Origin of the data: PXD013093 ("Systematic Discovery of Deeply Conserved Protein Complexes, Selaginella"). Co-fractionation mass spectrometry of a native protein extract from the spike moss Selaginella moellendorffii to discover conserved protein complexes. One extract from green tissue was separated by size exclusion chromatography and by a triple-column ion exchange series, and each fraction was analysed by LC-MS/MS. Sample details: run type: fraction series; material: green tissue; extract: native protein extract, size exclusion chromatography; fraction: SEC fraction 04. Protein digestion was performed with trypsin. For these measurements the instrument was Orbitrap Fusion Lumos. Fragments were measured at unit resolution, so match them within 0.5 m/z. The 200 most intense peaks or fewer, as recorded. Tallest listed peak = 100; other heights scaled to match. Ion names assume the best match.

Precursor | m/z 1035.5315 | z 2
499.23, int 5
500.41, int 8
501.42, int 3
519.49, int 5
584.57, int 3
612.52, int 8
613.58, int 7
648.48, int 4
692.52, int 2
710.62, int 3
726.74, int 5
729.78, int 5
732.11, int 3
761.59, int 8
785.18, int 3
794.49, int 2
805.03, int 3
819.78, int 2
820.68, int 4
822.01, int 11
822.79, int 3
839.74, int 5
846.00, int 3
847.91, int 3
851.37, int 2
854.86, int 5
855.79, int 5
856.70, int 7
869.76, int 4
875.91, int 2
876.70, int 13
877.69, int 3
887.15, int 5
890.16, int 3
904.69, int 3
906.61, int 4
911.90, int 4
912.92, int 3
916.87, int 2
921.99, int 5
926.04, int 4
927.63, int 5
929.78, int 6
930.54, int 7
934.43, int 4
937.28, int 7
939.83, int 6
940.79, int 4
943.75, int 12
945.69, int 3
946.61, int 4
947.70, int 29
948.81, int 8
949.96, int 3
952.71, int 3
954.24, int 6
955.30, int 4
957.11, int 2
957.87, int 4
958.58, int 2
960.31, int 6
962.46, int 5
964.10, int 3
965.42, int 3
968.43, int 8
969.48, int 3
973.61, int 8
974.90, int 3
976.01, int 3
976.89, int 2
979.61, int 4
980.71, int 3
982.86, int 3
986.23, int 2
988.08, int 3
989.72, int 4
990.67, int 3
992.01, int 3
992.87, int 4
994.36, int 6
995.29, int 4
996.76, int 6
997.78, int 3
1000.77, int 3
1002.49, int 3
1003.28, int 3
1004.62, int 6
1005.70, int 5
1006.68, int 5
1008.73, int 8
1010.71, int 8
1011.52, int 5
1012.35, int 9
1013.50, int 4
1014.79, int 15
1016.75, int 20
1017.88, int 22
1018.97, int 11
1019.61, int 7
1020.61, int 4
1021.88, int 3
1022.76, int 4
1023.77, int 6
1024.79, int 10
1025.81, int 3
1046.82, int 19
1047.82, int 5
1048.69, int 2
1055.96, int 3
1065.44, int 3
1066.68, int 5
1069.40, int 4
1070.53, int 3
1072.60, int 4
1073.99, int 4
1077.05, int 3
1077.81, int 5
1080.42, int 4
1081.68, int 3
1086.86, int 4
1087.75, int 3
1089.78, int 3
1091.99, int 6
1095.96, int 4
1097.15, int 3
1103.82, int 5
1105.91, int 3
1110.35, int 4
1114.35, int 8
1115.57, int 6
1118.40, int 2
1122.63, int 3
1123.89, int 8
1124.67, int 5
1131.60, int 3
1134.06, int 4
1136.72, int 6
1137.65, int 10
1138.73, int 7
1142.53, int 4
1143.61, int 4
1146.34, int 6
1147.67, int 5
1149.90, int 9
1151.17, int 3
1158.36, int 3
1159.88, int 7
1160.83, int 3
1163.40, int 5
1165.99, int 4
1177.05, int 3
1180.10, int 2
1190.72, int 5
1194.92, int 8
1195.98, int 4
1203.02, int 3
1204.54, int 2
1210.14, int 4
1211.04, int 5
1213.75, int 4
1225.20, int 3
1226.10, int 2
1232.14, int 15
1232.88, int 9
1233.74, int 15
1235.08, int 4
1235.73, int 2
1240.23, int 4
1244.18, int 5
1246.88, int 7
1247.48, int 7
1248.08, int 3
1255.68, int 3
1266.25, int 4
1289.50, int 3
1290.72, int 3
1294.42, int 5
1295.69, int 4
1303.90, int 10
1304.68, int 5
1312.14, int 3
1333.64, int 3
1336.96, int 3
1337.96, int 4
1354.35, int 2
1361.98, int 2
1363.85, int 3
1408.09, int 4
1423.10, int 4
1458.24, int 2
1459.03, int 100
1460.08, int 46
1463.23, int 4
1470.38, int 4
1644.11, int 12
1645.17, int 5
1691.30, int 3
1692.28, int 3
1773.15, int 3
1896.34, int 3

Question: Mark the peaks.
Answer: 519.49 [y4+]; 648.48 [y5+]; 761.59 [y6+]; 876.70 [y7+]; 947.70 [y8+]; 1046.82 [y9+]; 1159.88 [y10+]; 1246.88 [y11+]; 1361.98 [y12+]; 1459.03 [y13+]; 1644.11 [y15+]; 1773.15 [y16+]; 943.75 [y17++]; 612.52 [b6+]; 1024.79 [b10+]; 1123.89 [b11+]; 1194.92 [b12+]; 584.57 [a6+]; 877.69 [y7+ 13C]; 948.81 [y8+ 13C]; 1025.81 [b10+ 13C]; 1047.82 [y9+ 13C]; 1160.83 [y10+ 13C]; 1195.98 [b12+ 13C]; 1460.08 [y13+ 13C]; 1645.17 [y15+ 13C]

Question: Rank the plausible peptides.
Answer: IAIEGQPDSIVADIENMVR
Assignment confidence: confident

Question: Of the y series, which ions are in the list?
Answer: y4, y5, y6, y7, y8, y9, y10, y11, y12, y13, y15, y16 and y17.

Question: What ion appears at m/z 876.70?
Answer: The peak at m/z 876.70 belongs to y7+, i.e. the last 7 residues (DIENMVR), charge 1+.

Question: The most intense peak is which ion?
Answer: The signal at m/z 1459.03 corresponds to y13+, namely the last 13 residues (PDSIVADIENMVR), charge 1+.